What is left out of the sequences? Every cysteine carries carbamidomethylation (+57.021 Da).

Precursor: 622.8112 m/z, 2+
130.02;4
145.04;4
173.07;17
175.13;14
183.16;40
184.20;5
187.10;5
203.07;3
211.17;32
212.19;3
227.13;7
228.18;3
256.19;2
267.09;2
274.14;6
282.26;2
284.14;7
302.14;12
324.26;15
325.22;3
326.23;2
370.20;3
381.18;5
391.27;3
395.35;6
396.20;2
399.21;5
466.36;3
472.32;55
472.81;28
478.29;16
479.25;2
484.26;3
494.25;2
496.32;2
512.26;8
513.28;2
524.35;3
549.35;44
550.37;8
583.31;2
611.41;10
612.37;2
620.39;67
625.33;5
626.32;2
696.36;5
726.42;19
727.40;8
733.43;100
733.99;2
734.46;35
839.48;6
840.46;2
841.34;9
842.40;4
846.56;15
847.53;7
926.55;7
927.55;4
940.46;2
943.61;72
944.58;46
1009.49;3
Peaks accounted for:
ion	m/z
a2	145.04
b2	173.07
y1	175.13
a3	274.14
b3-H2O	284.14
b3	302.14
b4-H2O	381.18
y3	391.27
b4	399.21
y9(2+)	472.32
y4	478.29
y4 iso1	479.25
a5	484.26
b5-H2O	494.25
b5	512.26
b5 iso1	513.28
y5	549.35
y5 iso1	550.37
y6	620.39
b6	625.33
b6 iso1	626.32
b7	696.36
y7	733.43
y8	846.56
y8 iso1	847.53
y9-NH3	926.55
y9	943.61
y9 iso1	944.58
Match: DGEPILAASTDR
Estimated confidence: 0.99
Could also be: nothing close
PTMs: none | Molecular formula: C51H85N15O21 | Calculated mass: 1243.6044 Da | Precursor error: +2.7 ppm | Share of listed intensity explained: 66% | Source protein: Fructose-1,6-bisphosphate aldolase/phosphatase (fbp, A9A3J9) | Order not shown by the fragments: D1-G2, T10-D11

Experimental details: Biological source: Nitrosopumilus maritimus SCM1. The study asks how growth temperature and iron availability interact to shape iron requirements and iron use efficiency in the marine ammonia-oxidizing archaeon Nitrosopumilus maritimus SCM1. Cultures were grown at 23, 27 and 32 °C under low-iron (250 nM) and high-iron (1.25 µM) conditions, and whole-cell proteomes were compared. The sample: strain: SCM1; material: whole cells; medium: trace metal clean medium with 1 mM ammonia. Protease used: trypsin. Instrument used: Orbitrap Fusion. Fragment masses are of low resolution, good to about 0.5 m/z.